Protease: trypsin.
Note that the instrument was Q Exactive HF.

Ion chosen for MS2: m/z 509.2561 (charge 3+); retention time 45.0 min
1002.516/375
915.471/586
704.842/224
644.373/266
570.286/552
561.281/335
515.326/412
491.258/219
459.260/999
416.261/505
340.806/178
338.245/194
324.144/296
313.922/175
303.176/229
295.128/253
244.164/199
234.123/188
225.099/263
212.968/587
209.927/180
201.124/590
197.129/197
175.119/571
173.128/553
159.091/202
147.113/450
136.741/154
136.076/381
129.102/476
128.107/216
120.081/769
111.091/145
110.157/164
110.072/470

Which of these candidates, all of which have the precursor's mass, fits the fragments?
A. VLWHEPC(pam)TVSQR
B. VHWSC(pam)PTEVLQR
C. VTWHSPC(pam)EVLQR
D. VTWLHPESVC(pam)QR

The answer is C, VTWHSPC(pam)EVLQR. Number of matched b and y ions: 2 for A, 5 for B, 9 for C and 4 for D.

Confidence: 99%
Peak identities:
110.072 → imm. H
159.091 → imm. W
173.128 → a2
175.119 → y1
201.124 → b2
225.099 → int(HS)
303.176 → y2
324.144 → int(WH)
416.261 → y3
515.326 → y4
561.281 → y9-H2O^2
570.286 → y9^2
644.373 → y5
704.842 → y11-H2O^2
915.471 → y7
1002.516 → y8